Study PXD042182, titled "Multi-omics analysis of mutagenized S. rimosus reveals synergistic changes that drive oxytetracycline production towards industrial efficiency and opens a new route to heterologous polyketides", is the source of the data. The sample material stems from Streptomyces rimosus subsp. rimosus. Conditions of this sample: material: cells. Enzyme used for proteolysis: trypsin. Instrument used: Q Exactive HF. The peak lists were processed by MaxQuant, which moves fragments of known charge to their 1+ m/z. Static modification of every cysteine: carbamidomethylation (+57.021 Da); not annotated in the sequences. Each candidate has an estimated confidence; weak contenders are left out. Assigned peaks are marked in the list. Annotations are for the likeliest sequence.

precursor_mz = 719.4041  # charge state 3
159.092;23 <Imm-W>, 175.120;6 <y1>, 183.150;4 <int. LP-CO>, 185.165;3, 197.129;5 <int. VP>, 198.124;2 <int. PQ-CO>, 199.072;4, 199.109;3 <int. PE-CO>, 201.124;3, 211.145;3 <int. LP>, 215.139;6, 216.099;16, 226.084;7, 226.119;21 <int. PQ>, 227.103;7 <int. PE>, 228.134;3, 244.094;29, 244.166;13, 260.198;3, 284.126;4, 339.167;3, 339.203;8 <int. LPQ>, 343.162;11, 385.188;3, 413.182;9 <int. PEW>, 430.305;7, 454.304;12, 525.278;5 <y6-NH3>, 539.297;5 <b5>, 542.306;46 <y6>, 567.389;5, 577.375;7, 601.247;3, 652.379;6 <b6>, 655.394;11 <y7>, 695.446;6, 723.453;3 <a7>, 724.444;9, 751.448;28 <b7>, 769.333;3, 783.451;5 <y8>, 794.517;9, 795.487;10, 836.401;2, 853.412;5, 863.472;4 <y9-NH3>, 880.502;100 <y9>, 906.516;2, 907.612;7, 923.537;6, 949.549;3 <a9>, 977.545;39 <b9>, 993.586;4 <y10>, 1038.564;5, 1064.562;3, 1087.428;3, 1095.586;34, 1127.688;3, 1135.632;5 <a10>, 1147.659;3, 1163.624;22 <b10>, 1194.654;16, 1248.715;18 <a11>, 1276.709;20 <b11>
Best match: AVRPDLVPEWLPQIPGAAAR (0.99)
Monoisotopic mass: 2155.1902 Da
Mass error: +0.1 ppm
Bond coverage: 10 of 19
Organism: Streptomyces rimosus
Observed mass: 2155.190 Da
Order not fixed by the main ion series: A1-D5, P8-E9, P15-A19